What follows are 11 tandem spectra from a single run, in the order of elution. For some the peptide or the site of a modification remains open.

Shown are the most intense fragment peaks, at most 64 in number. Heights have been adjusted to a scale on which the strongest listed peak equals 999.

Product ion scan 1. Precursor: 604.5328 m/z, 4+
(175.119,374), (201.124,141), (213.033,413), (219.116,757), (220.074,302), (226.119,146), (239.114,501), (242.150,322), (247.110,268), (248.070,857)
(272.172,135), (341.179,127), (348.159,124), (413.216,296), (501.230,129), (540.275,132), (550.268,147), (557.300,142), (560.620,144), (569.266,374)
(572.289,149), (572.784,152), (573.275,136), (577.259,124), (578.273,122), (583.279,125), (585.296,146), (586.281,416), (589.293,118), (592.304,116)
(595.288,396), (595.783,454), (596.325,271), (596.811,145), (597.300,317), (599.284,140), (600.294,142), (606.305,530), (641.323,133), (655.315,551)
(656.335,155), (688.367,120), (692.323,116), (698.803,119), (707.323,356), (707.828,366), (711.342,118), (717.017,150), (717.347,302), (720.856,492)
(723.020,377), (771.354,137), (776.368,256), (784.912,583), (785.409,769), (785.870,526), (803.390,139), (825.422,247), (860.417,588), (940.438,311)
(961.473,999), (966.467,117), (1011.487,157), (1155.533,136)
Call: SC(cam)PDKAQTIGNSGSAN(deam)GIHQQDK via the M+1 peak
Estimated probability: 0.55
Precursor neutral mass: 2414.102 Da (M+1 peak)
Annotated peaks:
220.074,a2
248.070,b2
341.179,int(PDK)
413.216,y7++
540.275,int(PDKAQ)
569.266,y11-H2O++
578.273,y11++
641.323,int(PDKAQT)
655.315,y5
698.803,y14-NH3++
707.323,y14++
707.828,y14++ isotope
723.020,y21+++
776.368,y22+++
825.422,y7
940.438,y8
1011.487,y9
1155.533,y11

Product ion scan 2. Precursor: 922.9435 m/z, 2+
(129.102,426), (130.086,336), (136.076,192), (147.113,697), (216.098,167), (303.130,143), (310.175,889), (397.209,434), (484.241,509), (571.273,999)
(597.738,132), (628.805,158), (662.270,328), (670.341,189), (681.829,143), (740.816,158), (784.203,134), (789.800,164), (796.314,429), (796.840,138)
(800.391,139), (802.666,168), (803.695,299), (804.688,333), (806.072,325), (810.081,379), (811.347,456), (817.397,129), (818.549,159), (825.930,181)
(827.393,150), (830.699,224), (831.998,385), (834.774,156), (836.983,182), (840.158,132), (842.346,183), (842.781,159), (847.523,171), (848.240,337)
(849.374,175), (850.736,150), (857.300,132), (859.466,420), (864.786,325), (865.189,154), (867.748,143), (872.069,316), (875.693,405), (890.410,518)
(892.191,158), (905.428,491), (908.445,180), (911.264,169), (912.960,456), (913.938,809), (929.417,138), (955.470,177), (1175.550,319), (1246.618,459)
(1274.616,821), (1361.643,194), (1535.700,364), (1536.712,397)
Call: SQSWSR(me)GSPSTVSSSYK
Estimated probability: 0.85
Matched intensity: 48%
Precursor neutral mass: 1843.872 Da
Annotated peaks:
129.102,y1-H2O
130.086,y1-NH3
136.076,Y immonium
147.113,y1
216.098,b2
303.130,b3
310.175,y2
397.209,y3
484.241,y4
571.273,y5
628.805,b12-H2O++
670.341,y6
890.410,b8
913.938,p-H2O++
955.470,y9
1175.550,b11
1246.618,a12
1274.616,b12
1361.643,b13
1535.700,b15
1536.712,b15 isotope

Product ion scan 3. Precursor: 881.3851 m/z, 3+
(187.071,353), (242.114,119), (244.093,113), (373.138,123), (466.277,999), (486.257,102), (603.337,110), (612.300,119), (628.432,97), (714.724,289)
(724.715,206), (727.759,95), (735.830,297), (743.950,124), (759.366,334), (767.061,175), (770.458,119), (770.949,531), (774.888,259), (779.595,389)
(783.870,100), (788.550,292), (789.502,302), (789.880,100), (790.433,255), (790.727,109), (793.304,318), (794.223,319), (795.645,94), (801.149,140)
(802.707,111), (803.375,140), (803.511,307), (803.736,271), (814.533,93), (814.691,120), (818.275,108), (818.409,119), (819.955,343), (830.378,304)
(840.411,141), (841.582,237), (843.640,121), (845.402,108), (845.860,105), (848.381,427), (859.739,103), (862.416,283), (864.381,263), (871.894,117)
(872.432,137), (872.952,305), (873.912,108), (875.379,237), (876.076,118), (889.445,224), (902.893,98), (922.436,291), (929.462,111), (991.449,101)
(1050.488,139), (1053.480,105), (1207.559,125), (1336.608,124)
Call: DAGEYEC(cam)HTPSTDKQYFGSYSAK via the M+1 peak
Estimated probability: 0.90
Matched intensity: 16%
Protein's organism: Homo sapiens
Precursor neutral mass: 2641.133 Da (M+1 peak)
Annotated peaks:
187.071,b2
244.093,b3
373.138,b4
612.300,y6
759.366,y7
789.880,y14++
840.411,y15++
875.379,p-NH3+++
922.436,y8
1050.488,y9
1053.480,y18++

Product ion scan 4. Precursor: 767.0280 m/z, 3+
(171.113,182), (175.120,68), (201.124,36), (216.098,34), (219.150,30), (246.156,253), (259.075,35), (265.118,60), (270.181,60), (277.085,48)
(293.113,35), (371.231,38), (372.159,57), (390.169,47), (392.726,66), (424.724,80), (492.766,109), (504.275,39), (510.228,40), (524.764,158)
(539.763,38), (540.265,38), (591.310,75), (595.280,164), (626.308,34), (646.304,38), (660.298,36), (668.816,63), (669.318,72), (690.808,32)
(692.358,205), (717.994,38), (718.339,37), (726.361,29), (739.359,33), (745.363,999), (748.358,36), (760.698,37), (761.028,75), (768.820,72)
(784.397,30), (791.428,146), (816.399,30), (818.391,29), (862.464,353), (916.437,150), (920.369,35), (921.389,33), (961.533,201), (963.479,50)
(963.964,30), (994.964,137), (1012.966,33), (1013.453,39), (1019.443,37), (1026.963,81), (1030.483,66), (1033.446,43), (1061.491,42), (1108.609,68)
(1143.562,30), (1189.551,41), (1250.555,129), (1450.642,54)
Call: YEEEVLSREDAEGRLM(ox)EAR via the M+1 peak
Estimated probability: 0.70
Precursor neutral mass: 2298.062 Da (M+1 peak)
Annotated peaks:
175.120,y1
246.156,y2
265.118,a2
293.113,b2
372.159,int(LM(ox)E-H2O)
390.169,int(LM(ox)E)
392.726,y7-CH4SO++
424.724,y7++
492.766,y9-CH4SO++
524.764,y9++
626.308,y16+++
745.363,p-CH4SO+++
816.399,y14-NH3++
994.964,y17-NH3++
1026.963,b17++
1250.555,b10
1450.642,b12

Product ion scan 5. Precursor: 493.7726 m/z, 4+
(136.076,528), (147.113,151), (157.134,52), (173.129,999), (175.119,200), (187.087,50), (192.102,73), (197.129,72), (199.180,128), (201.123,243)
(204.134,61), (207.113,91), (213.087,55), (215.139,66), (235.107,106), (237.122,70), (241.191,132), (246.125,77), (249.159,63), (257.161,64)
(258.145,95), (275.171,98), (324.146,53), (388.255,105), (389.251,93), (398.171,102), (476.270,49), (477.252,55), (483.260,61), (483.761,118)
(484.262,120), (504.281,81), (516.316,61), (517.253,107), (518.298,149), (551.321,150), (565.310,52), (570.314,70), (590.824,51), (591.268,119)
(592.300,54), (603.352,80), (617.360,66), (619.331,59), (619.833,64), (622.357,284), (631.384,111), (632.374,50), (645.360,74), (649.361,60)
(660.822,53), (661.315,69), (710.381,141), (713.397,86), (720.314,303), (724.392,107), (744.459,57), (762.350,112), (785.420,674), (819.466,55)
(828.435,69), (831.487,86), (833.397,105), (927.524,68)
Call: KH(cam)LEINPDHSIIETLR
Estimated probability: 0.20
Also possible: K(cam)HLEINPDHSIIETLR 0.10
Same sequence; the site is what is uncertain.
Precursor neutral mass: 1971.061 Da
Annotated peaks for the leading candidate:
175.119,y1
389.251,y3
476.270,y8-NH3++
518.298,y4
565.310,b4
590.824,y10++
631.384,y5
744.459,y6
831.487,y7

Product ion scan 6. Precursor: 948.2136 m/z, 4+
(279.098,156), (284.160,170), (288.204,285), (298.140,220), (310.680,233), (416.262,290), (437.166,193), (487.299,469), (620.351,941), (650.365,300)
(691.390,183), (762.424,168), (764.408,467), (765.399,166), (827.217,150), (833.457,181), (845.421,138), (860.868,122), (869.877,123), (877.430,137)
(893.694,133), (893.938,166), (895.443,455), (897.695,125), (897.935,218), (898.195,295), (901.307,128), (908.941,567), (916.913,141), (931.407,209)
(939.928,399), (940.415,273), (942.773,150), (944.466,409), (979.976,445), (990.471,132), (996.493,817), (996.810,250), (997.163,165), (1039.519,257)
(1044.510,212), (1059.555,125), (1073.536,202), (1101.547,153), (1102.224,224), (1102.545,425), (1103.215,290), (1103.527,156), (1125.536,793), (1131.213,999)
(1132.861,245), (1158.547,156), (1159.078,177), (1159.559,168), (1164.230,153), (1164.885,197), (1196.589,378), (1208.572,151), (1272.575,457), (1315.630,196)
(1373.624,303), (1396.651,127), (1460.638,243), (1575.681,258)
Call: AEPVSSTEASSLGQKDLEAAGAERSPC(cam)PEAAAPPPGPR via the M+2 peak
Estimated probability: 0.85
Also possible: AEPVSSTEASSLGQ(deam)KDLEAAGAERSPC(cam)PEAAAPPPGPR via the M+1 peak 0.05
The extra dalton could be deamidation or an isotope peak.
Matched intensity: 40%
Protein's organism: Homo sapiens
Precursor neutral mass: 3788.825 Da (M+2 peak)
Annotated peaks for the leading candidate:
284.160,int(PVS)
298.140,b3
310.680,y6++
620.351,y6
691.390,y7
762.424,y8
833.457,y9
897.695,y36++++
908.941,y18++
942.773,b28+++
944.466,y19++
979.976,y20++
996.493,y30+++
1039.519,y31+++
1044.510,y21++
1059.555,y11
1131.213,y34+++
1158.547,y23++
1159.559,b12
1164.230,y35+++
1196.589,y36+++

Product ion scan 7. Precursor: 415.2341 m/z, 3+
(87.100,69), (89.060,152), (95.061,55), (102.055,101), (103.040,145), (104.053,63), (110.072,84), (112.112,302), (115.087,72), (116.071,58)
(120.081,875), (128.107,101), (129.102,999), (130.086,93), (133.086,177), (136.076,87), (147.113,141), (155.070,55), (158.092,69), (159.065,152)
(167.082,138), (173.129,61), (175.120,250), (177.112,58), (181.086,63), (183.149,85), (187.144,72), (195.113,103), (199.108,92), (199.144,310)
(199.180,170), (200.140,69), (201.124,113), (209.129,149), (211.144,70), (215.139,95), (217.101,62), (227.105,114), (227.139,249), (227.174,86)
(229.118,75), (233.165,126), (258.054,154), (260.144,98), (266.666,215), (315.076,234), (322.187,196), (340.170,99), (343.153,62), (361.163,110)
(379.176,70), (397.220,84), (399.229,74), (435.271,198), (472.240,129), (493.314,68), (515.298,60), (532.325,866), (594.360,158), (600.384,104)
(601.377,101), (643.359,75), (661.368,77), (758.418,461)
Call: (+26)-LSMKPEPLFR
Estimated probability: 0.90
Matched intensity: 48%
Precursor neutral mass: 1242.680 Da
Annotated peaks:
102.055,E immonium
104.053,M immonium
112.112,a1
120.081,F immonium
158.092,y1-NH3
175.120,y1
183.149,int(PL-CO)
199.144,a2
209.129,b2-H2O
211.144,int(PL)
227.139,b2
260.144,int(MK)
266.666,y4++
322.187,y2
340.170,b3-H2O
435.271,y3
515.298,y4-NH3
532.325,y4
643.359,y5-H2O
661.368,y5
758.418,y6

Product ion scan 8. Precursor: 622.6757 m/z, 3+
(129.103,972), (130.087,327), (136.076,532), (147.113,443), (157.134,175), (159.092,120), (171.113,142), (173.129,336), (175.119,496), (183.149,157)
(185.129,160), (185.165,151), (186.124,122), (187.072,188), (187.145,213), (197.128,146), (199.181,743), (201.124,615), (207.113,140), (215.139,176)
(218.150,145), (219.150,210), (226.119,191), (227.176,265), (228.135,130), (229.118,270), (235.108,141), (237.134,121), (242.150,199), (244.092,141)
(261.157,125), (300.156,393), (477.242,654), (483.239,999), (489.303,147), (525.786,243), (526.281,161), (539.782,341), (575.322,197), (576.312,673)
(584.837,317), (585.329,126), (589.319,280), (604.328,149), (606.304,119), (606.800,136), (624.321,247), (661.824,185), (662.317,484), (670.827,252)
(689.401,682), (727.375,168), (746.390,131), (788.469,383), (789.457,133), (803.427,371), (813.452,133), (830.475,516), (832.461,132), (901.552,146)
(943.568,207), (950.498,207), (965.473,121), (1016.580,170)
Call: LDKS(fo)QIHDIVLVGGSTR
Estimated probability: 0.65
Also possible: (fo)-LDKSQIHDIVLVGGSTR 0.15
Same sequence; the site is what is uncertain.
Precursor neutral mass: 1865.005 Da
Annotated peaks for the leading candidate:
175.119,y1
201.124,a2
229.118,b2
477.242,y5
483.239,b8++
539.782,b9++
576.312,y6
589.319,b10++
689.401,y7
788.469,y8
901.552,y9
965.473,b8
1016.580,y10

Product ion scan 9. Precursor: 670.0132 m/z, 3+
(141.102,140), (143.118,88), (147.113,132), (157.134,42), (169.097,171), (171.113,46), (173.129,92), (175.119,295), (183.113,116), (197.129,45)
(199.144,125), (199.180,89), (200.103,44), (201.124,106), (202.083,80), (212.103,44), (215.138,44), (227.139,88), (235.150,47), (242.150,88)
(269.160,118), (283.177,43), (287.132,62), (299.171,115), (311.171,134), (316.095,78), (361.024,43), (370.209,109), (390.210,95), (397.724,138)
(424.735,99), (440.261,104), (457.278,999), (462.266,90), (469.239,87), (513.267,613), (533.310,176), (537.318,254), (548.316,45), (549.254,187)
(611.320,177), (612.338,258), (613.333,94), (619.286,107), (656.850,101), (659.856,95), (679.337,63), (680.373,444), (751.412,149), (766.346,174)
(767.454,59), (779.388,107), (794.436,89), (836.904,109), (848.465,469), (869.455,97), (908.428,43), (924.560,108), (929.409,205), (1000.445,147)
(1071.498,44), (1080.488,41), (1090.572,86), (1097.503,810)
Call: (+26)-TVTNAVVTVPAYFNDSQR
Estimated probability: 0.80
Precursor neutral mass: 2007.018 Da
Annotated peaks:
175.119,y1
199.144,a2
227.139,b2
390.210,y3
513.267,b5
549.254,y9++
612.338,b6
619.286,y5
766.346,y6
794.436,b8-H2O
929.409,y7
1000.445,y8
1097.503,y9

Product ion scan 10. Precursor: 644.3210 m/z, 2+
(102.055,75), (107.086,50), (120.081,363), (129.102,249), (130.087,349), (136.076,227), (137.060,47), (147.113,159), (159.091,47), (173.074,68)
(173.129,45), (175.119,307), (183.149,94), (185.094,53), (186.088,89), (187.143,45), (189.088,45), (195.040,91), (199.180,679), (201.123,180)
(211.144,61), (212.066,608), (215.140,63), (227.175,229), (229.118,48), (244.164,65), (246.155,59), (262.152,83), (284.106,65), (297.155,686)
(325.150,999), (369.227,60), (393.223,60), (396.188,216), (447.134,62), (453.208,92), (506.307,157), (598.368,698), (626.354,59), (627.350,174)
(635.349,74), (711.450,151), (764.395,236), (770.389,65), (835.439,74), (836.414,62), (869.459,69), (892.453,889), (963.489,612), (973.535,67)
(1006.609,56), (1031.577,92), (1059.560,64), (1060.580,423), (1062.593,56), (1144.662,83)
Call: N(-nh3)NLAGAEELFAR
Estimated probability: 0.35
Also possible: NN(-nh3)LAGAEELFAR 0.35
Same sequence; the site is what is uncertain.
Precursor neutral mass: 1286.627 Da
Annotated peaks for the leading candidate:
102.055,E immonium
120.081,F immonium
175.119,y1
195.040,b2-NH3
212.066,b2
246.155,y2
297.155,a3
325.150,b3
393.223,y3
396.188,b4
453.208,b5
506.307,y4
635.349,y5
764.395,y6
835.439,y7
892.453,y8
963.489,y9
1059.560,y10-NH3

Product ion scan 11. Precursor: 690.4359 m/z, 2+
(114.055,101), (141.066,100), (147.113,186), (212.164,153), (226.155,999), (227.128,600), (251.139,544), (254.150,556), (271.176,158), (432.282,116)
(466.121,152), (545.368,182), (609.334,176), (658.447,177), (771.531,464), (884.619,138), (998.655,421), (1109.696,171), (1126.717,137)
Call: (+26)-NLQNLLILTAIK
Estimated probability: 0.80
Precursor neutral mass: 1378.857 Da
Annotated peaks:
141.066,b1
147.113,y1
226.155,a2
254.150,b2
432.282,y4
545.368,y5
609.334,b5
658.447,y6
771.531,y7
884.619,y8
998.655,y9
1109.696,y10-NH3
1126.717,y10

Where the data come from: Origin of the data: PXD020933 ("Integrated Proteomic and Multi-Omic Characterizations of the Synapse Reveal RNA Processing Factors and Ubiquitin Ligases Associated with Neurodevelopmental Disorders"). Species in the dataset: Homo sapiens and Mus musculus. The study maps the composition of the excitatory synapse by proteomics of postsynaptic density (PSD) preparations from human iPSC-derived induced neurons and third-trimester fetal human cortex. It also maps the interactors of the neurodevelopmental disorder proteins CUL3 and DDX3X by immunoprecipitation from adult mouse cortex, with IgG as control. Conditions of this sample: strain: hiPSC-derived induced neurons; material: induced neurons; time: 3 weeks; extract: postsynaptic density fraction. For digestion, trypsin was used. Mass spectrometer Q Exactive, fragmentation HCD.